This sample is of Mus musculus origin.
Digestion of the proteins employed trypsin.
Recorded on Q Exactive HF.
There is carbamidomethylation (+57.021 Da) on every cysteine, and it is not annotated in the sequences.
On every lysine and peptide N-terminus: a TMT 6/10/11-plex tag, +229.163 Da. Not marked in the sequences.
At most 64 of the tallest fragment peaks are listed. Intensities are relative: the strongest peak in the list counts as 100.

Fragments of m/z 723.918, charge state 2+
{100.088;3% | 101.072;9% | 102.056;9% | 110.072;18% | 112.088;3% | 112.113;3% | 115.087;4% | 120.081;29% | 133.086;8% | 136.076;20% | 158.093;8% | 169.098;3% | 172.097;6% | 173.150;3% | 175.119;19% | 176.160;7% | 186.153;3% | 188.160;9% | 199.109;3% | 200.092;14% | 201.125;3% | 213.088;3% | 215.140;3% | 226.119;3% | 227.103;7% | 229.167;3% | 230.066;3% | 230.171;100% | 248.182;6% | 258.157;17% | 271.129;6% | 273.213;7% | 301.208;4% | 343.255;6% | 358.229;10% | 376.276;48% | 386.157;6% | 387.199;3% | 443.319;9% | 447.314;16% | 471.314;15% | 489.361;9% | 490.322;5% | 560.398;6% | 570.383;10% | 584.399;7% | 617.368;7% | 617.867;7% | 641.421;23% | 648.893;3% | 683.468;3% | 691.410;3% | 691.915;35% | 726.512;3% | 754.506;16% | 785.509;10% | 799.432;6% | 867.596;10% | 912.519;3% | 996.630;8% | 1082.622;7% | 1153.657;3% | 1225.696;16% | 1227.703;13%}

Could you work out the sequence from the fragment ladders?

Given a precursor m/z of 723.918 and a charge of 2+, the neutral mass equals 1445.821 Da.

b series, reading in from the N-terminus, initial value a proton (1.007):
b1 301.208: +300.201 = A with the terminal +229.16
b2 358.229: +57.021 = G
b3 471.314: +113.085 = L/I
b4 584.399: +113.085 = L/I
b5 641.421: +57.022 = G
b6 754.506: +113.085 = L/I
b7 867.596: +113.090 = L/I
b8 996.630: +129.034 = E
Delta mass, final b ion to full peptide (MH+ minus water): 432.19 = a gap, not read here

That gives AGLLGLLE[432.19]; these steps do not settle the rest. L = Leu or Ile.

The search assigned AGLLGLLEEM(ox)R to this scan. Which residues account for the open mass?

- EM(ox)R: calculated 432.179, observed 432.19
The whole peptide comes to 1445.811 Da, against 1445.821 measured.

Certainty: 99%
Peak assignments: 175.119 -> y1, 301.208 -> b1, 358.229 -> b2, 471.314 -> b3, 584.399 -> b4, 641.421 -> b5, 754.506 -> b6, 867.596 -> b7, 996.630 -> b8, 158.093 -> y1-17, 258.157 -> y2-64, 387.199 -> y3-64, 799.432 -> y7-64, 912.519 -> y8-64, 1082.622 -> y10-64, 273.213 -> a1, 443.319 -> a3, 726.512 -> a6, 691.915 -> p-64^2+, 102.056 -> Imm-E, 112.088 -> Imm-R-17, 230.171 -> intact tag